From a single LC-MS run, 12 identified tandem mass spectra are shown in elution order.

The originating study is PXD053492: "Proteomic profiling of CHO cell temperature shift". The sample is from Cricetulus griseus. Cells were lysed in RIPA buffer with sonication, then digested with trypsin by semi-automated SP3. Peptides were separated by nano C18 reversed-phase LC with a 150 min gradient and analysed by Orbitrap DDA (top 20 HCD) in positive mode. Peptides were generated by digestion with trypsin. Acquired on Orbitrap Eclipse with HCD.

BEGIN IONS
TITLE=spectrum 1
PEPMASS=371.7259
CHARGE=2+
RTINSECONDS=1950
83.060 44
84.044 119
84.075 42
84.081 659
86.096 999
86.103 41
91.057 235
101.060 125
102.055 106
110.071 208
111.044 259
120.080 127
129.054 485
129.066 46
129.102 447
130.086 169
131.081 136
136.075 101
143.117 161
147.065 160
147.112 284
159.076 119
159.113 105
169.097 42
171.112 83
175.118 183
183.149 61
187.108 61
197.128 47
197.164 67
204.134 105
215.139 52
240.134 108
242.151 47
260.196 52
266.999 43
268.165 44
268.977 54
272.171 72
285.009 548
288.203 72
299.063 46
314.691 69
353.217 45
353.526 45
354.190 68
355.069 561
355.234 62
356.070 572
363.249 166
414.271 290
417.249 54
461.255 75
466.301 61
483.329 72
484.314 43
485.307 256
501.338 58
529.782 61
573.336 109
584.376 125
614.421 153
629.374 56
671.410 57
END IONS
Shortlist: {"ASVAPLGK": 0.99}
Theoretical neutral mass: 741.4385 Da
Bonds covered: 6 of 7
Neutral mass: 741.437 Da
Peak identities:
y1: 147.11
y2: 204.13
y4: 414.27
y5: 485.31
y6: 584.38
y7: 671.41
b2: 159.08
y1-H2O: 129.10
y1-NH3: 130.09
y2-NH3: 187.11
b3-H2O: 240.13
a2: 131.08
int(VAP): 268.17
imm K-NH3: 84.08
imm L/I: 86.10

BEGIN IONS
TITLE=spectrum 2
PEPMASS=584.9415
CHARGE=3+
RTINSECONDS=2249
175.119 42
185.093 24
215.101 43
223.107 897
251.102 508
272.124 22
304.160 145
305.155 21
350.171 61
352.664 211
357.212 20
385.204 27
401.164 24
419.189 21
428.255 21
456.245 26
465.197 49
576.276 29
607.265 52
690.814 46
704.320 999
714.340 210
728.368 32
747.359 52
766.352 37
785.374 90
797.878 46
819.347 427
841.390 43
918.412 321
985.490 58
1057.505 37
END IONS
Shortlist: {"ASTLDAHEEASSIEHR": 0.90}
Theoretical neutral mass: 1751.8075 Da
Bonds covered: 7 of 15
Neutral mass: 1751.803 Da
Peak identities:
y1: 175.12
y6: 728.37
y9: 1057.51
y12 2+: 690.81
y13 2+: 747.36
y14 2+: 797.88
y15 2+: 841.39

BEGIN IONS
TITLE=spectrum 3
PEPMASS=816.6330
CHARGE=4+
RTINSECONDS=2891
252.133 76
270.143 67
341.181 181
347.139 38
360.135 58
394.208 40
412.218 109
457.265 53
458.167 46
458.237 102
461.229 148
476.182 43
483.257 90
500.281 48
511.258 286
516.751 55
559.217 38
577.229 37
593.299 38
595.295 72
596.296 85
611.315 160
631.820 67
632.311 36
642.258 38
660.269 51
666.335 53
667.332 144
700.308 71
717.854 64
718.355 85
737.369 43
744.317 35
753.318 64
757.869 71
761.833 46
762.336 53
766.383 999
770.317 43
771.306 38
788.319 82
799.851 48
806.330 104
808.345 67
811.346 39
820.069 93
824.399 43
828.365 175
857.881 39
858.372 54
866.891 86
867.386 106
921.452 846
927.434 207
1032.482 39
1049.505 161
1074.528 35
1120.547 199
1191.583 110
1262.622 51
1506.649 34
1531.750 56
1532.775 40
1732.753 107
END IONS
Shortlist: {"GGMTETTQPDKQC[Carbamidomethyl]AQVPTAAAAQPSAAHGPER": 0.99}
Theoretical neutral mass: 3262.5095 Da
Bonds covered: 18 of 31
Organism: Cricetulus griseus
Neutral mass: 3262.503 Da
Peak identities:
y4: 458.24
y5: 595.30
y6: 666.34
y7: 737.37
y8: 824.40
y9: 921.45
y9 2+: 461.23
y10: 1049.51
y11: 1120.55
y12: 1191.58
y12 2+: 596.30
y13: 1262.62
y13 2+: 631.82
y14 2+: 667.33
y15 2+: 717.85
y16: 1531.75
y16 2+: 766.38
y16 3+: 511.26
y24 3+: 820.07
b4: 347.14
b5: 476.18
b6: 577.23
b8: 806.33
b14 2+: 753.32
b16: 1732.75
b16 2+: 866.89
y10-NH3: 1032.48
y10-NH3 2+: 516.75
y16-NH3 2+: 757.87
b5-H2O: 458.17
b6-H2O: 559.22
b7-H2O: 660.27
b8-H2O: 788.32
b14-H2O 2+: 744.32
b15-H2O 2+: 808.35
b16-H2O 2+: 857.88
b16-NH3 2+: 858.37
int(PTA-H2O): 252.13
int(PTA): 270.14
int(PDK): 341.18
int(QC[Carbamidomethyl]A): 360.14
int(PTAAA): 412.22
int(PTAAAA): 483.26
int(PDKQC[Carbamidomethyl]A): 700.31
y15 2+ iso1: 718.36
b16 2+ iso1: 867.39

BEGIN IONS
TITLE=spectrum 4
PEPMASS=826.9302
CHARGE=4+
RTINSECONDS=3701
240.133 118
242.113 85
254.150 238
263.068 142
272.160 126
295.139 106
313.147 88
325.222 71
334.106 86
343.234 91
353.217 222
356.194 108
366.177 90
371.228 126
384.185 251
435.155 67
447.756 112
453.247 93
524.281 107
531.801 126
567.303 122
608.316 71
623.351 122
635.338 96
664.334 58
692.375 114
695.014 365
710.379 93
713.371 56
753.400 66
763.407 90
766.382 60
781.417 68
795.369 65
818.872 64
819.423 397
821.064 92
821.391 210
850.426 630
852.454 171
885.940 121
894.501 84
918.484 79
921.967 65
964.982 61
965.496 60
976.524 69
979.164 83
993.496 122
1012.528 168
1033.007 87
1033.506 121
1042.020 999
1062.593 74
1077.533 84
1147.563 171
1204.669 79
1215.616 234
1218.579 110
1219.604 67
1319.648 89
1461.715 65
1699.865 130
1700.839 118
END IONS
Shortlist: {"LASVPAGGAVAVSAAPGSAAPAASSAPAAAEEKKDEK": 0.90}
Theoretical neutral mass: 3303.6947 Da
Bonds covered: 11 of 36
Organism: Cricetulus griseus
Neutral mass: 3303.692 Da
Peak identities:
y11: 1215.62
y11 2+: 608.32
y15 2+: 766.38
y17: 1699.87
y17 2+: 850.43
y18 2+: 885.94
y20 2+: 964.98
y21 2+: 993.50
y22 2+: 1042.02
y22 3+: 695.01
y23 2+: 1077.53
b3: 272.16
b4: 371.23
b11: 894.50
y22-H2O 2+: 1033.01
y22-NH3 2+: 1033.51
y25-H2O 2+: 1147.56
b3-H2O: 254.15
b4-H2O: 353.22
b13-H2O: 1062.59
b15-H2O: 1204.67
a4: 343.23
int(AAP): 240.13
int(PGS): 242.11
int(PGSAA): 384.19
int(PAGGAV): 453.25

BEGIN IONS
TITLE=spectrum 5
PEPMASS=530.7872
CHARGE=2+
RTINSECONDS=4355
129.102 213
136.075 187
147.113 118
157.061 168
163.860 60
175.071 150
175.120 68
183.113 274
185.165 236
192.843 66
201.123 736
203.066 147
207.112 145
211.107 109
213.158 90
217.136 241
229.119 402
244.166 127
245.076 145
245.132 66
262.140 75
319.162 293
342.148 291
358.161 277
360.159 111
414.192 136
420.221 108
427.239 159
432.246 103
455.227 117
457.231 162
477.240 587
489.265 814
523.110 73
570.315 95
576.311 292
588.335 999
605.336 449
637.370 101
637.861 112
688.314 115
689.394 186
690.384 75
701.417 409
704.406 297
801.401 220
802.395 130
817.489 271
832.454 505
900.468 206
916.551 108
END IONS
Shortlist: {"EVMIVGIGDK": 0.99}
Theoretical neutral mass: 1059.5634 Da
Bonds covered: 8 of 9
Organism: Cricetulus griseus
Neutral mass: 1059.560 Da
Peak identities:
y1: 147.11
y2: 262.14
y3: 319.16
y4: 432.25
y5: 489.27
y6: 588.34
y7: 701.42
y8: 832.45
b2: 229.12
b3: 360.16
y1-H2O: 129.10
b2-H2O: 211.11
b3-H2O: 342.15
b4-H2O: 455.23
a2: 201.12
int(IV-CO): 185.17
int(IV): 213.16
int(MI-CO): 217.14
int(MI): 245.13
Likely also present: KSDIDEIVLVGGSTR, charge 3, m/z 530.29; its peaks: y1 175.12, y4 420.22, y5 477.24, y6 576.31, b6 688.31, y7 689.39, b7 801.40, b8 900.47

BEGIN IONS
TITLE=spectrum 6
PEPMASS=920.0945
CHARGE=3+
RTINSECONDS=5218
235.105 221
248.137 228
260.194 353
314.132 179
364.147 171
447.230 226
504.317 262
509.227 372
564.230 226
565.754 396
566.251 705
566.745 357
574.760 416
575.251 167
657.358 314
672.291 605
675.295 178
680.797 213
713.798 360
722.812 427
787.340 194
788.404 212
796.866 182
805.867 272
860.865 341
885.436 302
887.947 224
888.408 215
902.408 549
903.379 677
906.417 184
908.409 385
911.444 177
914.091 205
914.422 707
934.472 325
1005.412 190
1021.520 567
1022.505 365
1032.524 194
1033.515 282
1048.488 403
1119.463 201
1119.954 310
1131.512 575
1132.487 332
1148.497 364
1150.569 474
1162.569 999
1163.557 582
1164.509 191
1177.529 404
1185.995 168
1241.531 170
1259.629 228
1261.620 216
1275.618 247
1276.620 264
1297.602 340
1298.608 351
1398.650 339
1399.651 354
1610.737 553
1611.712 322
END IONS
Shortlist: {"QFEHLNHQNPDTFESSDLDMLIK": 0.90}
Theoretical neutral mass: 2757.2704 Da
Bonds covered: 9 of 22
Neutral mass: 2757.262 Da
Peak identities:
y2: 260.19
y4: 504.32
y8: 934.47
y9: 1021.52
y10: 1150.57
y12: 1398.65
y14: 1610.74
y14 2+: 805.87
y20 2+: 1177.53
b7: 906.42
b9: 1148.50
b9 2+: 574.76
b11 2+: 680.80
y14-H2O 2+: 796.87
b7-H2O: 888.41
b8-NH3 2+: 509.23
b9-NH3: 1131.51
b9-H2O 2+: 565.75
b9-NH3 2+: 566.25
b11-NH3 2+: 672.29
b12-NH3 2+: 722.81
b14-NH3 2+: 860.87
b17-NH3 2+: 1005.41
b19-NH3 2+: 1119.46
b21-NH3 2+: 1241.53
b22-H2O 2+: 1297.60
a2: 248.14
precursor-H2O 3+: 914.09
precursor-NH3 3+: 914.42
int(PDT): 314.13
int(DTF): 364.15
y12 iso1: 1399.65

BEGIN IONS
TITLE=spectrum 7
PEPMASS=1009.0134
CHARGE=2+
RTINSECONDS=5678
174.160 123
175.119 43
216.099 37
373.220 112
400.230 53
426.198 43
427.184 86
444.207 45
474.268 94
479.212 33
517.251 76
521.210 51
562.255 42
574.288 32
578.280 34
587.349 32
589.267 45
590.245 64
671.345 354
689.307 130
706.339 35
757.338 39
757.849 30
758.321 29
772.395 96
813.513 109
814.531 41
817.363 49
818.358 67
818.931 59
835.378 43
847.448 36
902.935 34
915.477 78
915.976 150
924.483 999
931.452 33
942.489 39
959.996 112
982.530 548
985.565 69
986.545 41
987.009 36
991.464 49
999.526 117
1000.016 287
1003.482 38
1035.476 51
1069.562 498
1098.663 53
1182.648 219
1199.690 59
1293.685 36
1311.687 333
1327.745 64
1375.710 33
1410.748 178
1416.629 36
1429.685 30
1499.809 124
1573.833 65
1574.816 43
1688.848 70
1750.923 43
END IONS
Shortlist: {"QSLDYVELSPLTPSSPQR": 0.99}
Theoretical neutral mass: 2016.0164 Da
Bonds covered: 13 of 17
Organism: Cricetulus griseus
Neutral mass: 2016.012 Da
Peak identities:
y1: 175.12
y3: 400.23
y5: 574.29
y6: 671.35
y7: 772.40
y9: 982.53
y10: 1069.56
y11: 1182.65
y12: 1311.69
y13: 1410.75
y14: 1573.83
y15: 1688.85
b2: 216.10
b4: 444.21
b6: 706.34
b7: 835.38
y12-H2O: 1293.69
b4-H2O: 426.20
b4-NH3: 427.18
b5-H2O: 589.27
b5-NH3: 590.25
b6-NH3: 689.31
b7-H2O: 817.36
b7-NH3: 818.36
precursor-H2O 2+: 1000.02
int(SLDY): 479.21

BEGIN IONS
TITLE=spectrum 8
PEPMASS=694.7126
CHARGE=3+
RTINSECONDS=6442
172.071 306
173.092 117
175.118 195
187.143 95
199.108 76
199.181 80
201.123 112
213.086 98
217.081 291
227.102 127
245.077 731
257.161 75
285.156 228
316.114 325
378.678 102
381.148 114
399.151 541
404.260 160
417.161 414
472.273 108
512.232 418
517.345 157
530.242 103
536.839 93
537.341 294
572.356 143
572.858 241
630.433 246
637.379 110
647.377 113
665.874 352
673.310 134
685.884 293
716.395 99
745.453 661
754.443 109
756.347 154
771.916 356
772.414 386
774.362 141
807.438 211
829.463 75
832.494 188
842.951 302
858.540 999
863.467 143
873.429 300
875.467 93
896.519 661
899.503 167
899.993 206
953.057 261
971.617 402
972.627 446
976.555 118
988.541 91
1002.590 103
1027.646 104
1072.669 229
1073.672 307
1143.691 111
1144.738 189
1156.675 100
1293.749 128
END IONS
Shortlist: {"GNIIAAPDPEKLFQLTQAR": 0.99}
Theoretical neutral mass: 2081.1269 Da
Bonds covered: 10 of 18
Neutral mass: 2081.116 Da
Peak identities:
y1: 175.12
y6: 716.40
y7: 863.47
y8: 976.56
y11 2+: 665.87
y13 2+: 771.92
y14 2+: 807.44
y15 2+: 842.95
y16 2+: 899.50
b2: 172.07
b3: 285.16
a3: 257.16
y13 2+ iso1: 772.41
Likely also present: SKDDQVTVIGAGVTLHEALAAAELLKK, charge 4, m/z 695.14; its peaks: b6 673.31, b7 774.36, b8 873.43, y10 1027.65, y12 1293.75

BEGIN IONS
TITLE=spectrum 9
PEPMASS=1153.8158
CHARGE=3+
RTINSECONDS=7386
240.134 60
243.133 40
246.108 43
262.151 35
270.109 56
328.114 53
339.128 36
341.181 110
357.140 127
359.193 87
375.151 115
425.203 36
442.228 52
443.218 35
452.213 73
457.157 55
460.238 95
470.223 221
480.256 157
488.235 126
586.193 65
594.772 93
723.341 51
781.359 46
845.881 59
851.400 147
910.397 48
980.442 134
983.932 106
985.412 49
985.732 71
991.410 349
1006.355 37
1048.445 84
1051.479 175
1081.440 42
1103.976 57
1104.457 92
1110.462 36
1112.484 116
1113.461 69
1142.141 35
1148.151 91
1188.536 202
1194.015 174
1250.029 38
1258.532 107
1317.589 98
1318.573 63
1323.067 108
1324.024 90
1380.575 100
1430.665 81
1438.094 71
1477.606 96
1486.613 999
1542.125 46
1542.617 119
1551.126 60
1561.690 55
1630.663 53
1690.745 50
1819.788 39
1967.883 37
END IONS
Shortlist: {"LSGTEPDDEEYQEFEEMLEHAEGAQDFASR": 0.99}
Theoretical neutral mass: 3458.4369 Da
Bonds covered: 22 of 29
Neutral mass: 3458.426 Da
Peak identities:
y2: 262.15
y4: 480.26
y6: 723.34
y8: 851.40
y9: 980.44
y10: 1051.48
y11: 1188.54
y11 2+: 594.77
y12: 1317.59
y13: 1430.67
y14 2+: 781.36
y15: 1690.75
y15 2+: 845.88
y16: 1819.79
y16 2+: 910.40
y17 2+: 983.93
y18 2+: 1048.45
y19 2+: 1112.48
y20 2+: 1194.02
y21 2+: 1258.53
y22 2+: 1323.07
y23 2+: 1380.58
y24 2+: 1438.09
y25 2+: 1486.61
y26 2+: 1551.13
b4: 359.19
b5: 488.24
y19-NH3 2+: 1103.98
y21-NH3 2+: 1250.03
y25-H2O 2+: 1477.61
y26-H2O 2+: 1542.13
y26-NH3 2+: 1542.62
b3-H2O: 240.13
b4-H2O: 341.18
b5-H2O: 470.22
a5: 460.24
precursor-NH3 3+: 1148.15
int(LE): 243.13
int(SGT): 246.11
int(PDD): 328.11
int(SGTE): 375.15
int(EPDD): 457.16

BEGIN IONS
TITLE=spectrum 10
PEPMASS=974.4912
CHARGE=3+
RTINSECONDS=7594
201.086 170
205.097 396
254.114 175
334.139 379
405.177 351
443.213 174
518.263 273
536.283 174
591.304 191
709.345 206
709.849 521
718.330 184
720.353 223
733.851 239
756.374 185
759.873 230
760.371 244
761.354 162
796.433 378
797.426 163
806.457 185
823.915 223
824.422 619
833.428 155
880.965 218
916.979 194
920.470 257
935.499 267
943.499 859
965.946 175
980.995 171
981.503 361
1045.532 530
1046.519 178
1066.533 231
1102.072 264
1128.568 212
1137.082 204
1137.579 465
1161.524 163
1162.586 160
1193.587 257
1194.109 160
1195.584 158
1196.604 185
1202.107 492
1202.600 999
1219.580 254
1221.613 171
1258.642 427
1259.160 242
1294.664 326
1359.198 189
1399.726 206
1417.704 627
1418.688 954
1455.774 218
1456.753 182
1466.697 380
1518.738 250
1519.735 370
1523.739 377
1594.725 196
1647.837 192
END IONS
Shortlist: {"HGDLLFLFPSSLAGPSSEMETSTSLGLK": 0.90}
Theoretical neutral mass: 2920.4528 Da
Bonds covered: 9 of 27
Neutral mass: 2920.452 Da
Peak identities:
y8: 806.46
y9: 935.50
y10: 1066.53
y11: 1195.58
y14: 1466.70
y14 2+: 733.85
y15: 1523.74
y23 2+: 1193.59
b5: 536.28
b7: 796.43
b8: 943.50
b14: 1455.77
b5-H2O: 518.26
b11-H2O: 1196.60
Likely also present: GFEALEALEEAIKTPTGGGQSLEELSSR, charge 3, m/z 973.82; its peaks: b2 205.10, b3 334.14, b4 405.18, y5 591.30, y6 720.35, y7 833.43, y8 920.47, y12 1219.58, y15 1518.74

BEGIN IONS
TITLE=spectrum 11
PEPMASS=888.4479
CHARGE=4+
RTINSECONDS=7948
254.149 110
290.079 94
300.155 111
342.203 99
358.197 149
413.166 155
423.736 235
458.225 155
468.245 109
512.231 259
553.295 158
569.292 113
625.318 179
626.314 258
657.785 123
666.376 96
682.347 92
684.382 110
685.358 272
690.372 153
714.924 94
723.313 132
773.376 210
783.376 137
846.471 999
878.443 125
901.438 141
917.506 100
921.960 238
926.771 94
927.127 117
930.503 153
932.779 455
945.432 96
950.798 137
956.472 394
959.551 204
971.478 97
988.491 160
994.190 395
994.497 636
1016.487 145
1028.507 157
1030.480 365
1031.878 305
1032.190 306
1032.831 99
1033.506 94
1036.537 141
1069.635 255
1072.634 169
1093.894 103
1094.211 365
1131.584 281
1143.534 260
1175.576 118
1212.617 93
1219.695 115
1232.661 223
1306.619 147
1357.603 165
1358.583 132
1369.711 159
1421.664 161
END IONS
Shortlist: {"GTLDALLAGERDPWNVSSEGIHTVDQVLSEVSR": 0.90}
Theoretical neutral mass: 3549.7700 Da
Bonds covered: 13 of 32
Organism: Cricetulus griseus
Neutral mass: 3549.762 Da
Peak identities:
y6: 690.37
y8: 917.51
y10: 1131.58
y11: 1232.66
y12: 1369.71
y12 2+: 685.36
y16 2+: 878.44
y17 2+: 921.96
y19 2+: 1028.51
y25 3+: 932.78
y26 3+: 956.47
y28 3+: 1031.88
y30 3+: 1093.89
b5: 458.23
b7: 684.38
b12: 1212.62
b3-H2O: 254.15
b6-H2O: 553.30
b7-H2O: 666.38
int(LDA): 300.16

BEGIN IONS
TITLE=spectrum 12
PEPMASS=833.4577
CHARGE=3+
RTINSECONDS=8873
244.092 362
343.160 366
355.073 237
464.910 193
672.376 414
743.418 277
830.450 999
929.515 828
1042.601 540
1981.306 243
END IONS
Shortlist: {"NEVFLDVIEAVNLLVSANGNVLR": 0.90}
Theoretical neutral mass: 2497.3540 Da
Bonds covered: 7 of 22
Neutral mass: 2497.351 Da
Peak identities:
y6: 672.38
y7: 743.42
y8: 830.45
y9: 929.52
y10: 1042.60
b2: 244.09
b3: 343.16